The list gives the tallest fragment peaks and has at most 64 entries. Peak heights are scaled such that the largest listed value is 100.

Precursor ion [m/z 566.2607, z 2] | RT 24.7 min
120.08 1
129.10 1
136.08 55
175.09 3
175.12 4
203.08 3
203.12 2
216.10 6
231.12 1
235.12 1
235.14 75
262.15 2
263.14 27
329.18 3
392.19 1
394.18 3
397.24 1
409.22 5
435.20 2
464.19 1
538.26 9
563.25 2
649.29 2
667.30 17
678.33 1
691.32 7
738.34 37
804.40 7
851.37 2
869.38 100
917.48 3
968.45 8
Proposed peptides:
1. YVMAEEFSR, probability 99%
Modified residues: none | Monoisotopic mass: 1130.5066 Da | Share of listed intensity explained: 91% | Cleavages seen: 8 of 8 | Precursor neutral mass: 1130.507 Da
Peak annotations: 120.08: immonium F, 136.08: immonium Y, 175.09: internal MA-CO, 175.12: y1, 203.08: internal MA, 203.12: internal VM-CO, 231.12: internal VM, 235.14: a2, 262.15: y2, 263.14: b2, 392.19: y3-NH3, 394.18: b3, 409.22: y3, 435.20: y7 2+, 538.26: y4, 649.29: y5-H2O, 667.30: y5, 738.34: y6, 851.37: y7-H2O, 869.38: y7, 968.45: y8
Probably mixed in: TNLLQVC[+57.0215]ER [z=2] - 216.10: b2, 329.18: b3, 464.19: y3, 691.32: y5, 804.40: y6, 917.48: y7

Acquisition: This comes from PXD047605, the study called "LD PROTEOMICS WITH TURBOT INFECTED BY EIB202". Organism(s): Scophthalmus maximus. Sample conditions: material: liver lipid droplets; time: 48 hours post-injection; treatment: PBS injection (control). Proteins were digested with trypsin. Mass spectrometer Q Exactive HF, fragmentation HCD.